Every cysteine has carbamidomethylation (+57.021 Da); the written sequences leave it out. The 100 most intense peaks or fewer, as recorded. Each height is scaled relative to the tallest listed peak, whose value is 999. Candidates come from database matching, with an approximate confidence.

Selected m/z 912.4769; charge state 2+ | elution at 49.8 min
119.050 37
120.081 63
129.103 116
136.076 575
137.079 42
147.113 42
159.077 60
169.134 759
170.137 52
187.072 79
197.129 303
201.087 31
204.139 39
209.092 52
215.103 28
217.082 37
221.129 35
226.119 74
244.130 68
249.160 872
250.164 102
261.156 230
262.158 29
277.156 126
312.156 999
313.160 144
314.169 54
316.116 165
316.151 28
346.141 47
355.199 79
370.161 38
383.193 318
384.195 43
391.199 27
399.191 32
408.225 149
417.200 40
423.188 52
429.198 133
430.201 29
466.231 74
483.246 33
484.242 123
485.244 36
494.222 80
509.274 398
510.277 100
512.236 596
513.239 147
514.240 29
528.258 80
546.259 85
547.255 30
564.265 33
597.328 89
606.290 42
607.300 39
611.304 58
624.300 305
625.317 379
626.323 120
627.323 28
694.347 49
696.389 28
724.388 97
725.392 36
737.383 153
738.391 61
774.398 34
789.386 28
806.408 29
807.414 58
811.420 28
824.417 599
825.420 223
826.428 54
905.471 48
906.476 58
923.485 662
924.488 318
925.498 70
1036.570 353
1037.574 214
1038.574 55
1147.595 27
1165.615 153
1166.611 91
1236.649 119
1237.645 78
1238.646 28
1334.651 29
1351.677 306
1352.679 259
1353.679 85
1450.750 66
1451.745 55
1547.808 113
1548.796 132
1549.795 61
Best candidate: YIPVDAEIVSIDTFNK - very strong
Modifications: none | Calculated mass: 1822.9353 Da | Mass error: +2.2 ppm | Precursor neutral mass: 1822.939 Da | Order not fixed by the main ion series: Y1-I2
Annotated peaks: 312.156 -> int(PVD), 249.160 -> a2, 169.134 -> int(PV-CO), 923.485 -> y8, 824.417 -> y7, 512.236 -> int(PVDAE), 136.076 -> imm. Y, 509.274 -> y4, 625.317 -> int(PVDAEI), 1036.570 -> y9, 924.488 -> y8 M+1, 383.193 -> int(PVDA), 1351.677 -> y12, 624.300 -> y5, 197.129 -> int(PV), 1352.679 -> y12 M+1, 261.156 -> y2, 825.420 -> y7 M+1, 1037.574 -> y9 M+1, 316.116 -> int(DAE), 1165.615 -> y10, 737.383 -> y6, 408.225 -> y3, 513.239 -> int(PVDAE) M+1, 313.160 -> int(PVD) M+1, 429.198 -> int(DAEI), 277.156 -> b2, 626.323 -> int(PVDAEI) M+1, 1236.649 -> y11, 129.103 -> y1-H2O, 1547.808 -> y14, 250.164 -> a2 M+1, 510.277 -> y4 M+1, 1166.611 -> y10 M+1, 1353.679 -> y12 M+2, 187.072 -> int(DA), 1237.645 -> y11 M+1, 925.498 -> y8 M+2, 244.130 -> y2-NH3, 1450.750 -> y13, 120.081 -> imm. F, 738.391 -> y6 M+1, 159.077 -> int(DA-CO), 1451.745 -> y13 M+1, 1038.574 -> y9 M+2, 314.169 -> int(AEI), 826.428 -> y7 M+2, 170.137 -> int(PV-CO) M+1, 905.471 -> y8-H2O, 384.195 -> int(PVDA) M+1, 606.290 -> y5-H2O, 147.113 -> y1, 137.079 -> imm. Y M+1, 417.200 -> int(SIDT), 217.082 -> int(DT), 774.398 -> y14(2+), 201.087 -> int(AE), 806.408 -> y7-H2O, 1334.651 -> y12-NH3, 430.201 -> int(DAEI) M+1, 514.240 -> int(PVDAE) M+2, 262.158 -> y2 M+1, 627.323 -> int(PVDAEI) M+2, 1238.646 -> y11 M+2, 215.103 -> int(VD), 316.151 -> int(SID), 391.199 -> y3-NH3, 1147.595 -> y10-H2O

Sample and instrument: The sample is from Homo sapiens. Frag. method: HCD.